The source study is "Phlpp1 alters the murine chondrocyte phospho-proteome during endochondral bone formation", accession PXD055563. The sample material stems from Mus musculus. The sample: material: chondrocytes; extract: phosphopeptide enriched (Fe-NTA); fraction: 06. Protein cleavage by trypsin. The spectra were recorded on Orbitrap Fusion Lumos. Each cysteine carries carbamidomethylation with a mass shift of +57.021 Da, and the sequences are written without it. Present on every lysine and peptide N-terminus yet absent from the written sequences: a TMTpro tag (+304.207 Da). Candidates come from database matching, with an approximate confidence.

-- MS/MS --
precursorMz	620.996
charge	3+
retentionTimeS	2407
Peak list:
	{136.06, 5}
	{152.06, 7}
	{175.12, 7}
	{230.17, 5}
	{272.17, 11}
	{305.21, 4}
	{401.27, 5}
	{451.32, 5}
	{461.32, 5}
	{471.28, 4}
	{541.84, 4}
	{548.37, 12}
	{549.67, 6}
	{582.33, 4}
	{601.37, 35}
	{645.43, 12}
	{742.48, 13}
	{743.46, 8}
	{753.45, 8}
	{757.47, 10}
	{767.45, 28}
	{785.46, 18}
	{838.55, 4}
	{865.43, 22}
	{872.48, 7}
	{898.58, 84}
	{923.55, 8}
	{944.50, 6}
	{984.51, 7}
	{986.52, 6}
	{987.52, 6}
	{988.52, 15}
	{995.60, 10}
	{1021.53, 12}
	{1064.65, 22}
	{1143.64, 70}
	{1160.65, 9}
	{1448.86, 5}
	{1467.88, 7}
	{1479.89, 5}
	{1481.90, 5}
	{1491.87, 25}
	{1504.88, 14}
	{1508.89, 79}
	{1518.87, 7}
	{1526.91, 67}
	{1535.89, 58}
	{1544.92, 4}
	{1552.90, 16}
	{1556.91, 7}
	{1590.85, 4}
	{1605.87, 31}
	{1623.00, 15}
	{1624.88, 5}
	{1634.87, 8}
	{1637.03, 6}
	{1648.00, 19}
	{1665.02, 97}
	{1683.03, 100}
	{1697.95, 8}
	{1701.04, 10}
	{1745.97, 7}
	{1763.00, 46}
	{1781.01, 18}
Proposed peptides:
#1 RAS(ph)PS(ph)PPPKR	very strong
Modifications: phosphorylation on S3 and phosphorylation on S5
Molecular formula: C63[13C]14H133N19[15N]4O25P2
Backbone bonds with an ion: 4 of 9
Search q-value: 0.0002
Protein: Serine/arginine repetitive matrix protein 1 (Srrm1, Q52KI8)
Residues: 643-652
Organism: Mus musculus
Observed mass: 1859.966 Da
Fragment annotation:
* 175.12 = y1
* 305.21 = cleaved tag
* 401.27 = y4²⁺
* 461.32 = b1
* 601.37 = b3-H3PO4
* 865.43 = b5-H3PO4
* 898.58 = y5
* 1064.65 = y7-H3PO4